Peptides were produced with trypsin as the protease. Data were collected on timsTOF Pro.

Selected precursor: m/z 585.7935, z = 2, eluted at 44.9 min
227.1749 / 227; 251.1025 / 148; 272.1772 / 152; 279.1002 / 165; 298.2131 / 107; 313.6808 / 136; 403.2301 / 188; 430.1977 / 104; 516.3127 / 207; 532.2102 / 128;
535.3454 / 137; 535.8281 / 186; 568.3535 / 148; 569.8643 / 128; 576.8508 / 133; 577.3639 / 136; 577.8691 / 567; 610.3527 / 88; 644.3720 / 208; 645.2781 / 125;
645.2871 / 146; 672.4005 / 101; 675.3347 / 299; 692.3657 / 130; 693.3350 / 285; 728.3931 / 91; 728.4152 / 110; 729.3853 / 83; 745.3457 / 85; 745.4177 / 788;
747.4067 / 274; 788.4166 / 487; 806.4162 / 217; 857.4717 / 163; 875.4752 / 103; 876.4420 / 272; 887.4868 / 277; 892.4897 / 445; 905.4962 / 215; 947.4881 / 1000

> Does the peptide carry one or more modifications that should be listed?
Negative.

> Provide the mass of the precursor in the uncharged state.
It is 1169.572 Da, since (m/z − 1.00728) × 2 gives that value.

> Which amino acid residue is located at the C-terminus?
R (arginine).

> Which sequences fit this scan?
DYFTQIDIR
Conf.: 99%
Other possibilities: none close

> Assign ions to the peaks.
745.4177 y6+, 892.4897 y7+, 644.3720 y5+, 516.3127 y4+, 403.2301 y3+, 279.1002 b2+, 251.1025 a2+, 313.6808 y5-H2O++, 728.3931 y6-NH3+

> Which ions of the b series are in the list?
b2.

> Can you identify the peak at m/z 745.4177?
The m/z 745.4177 peak is y6+, meaning the last 6 residues (TQIDIR), charge 1+.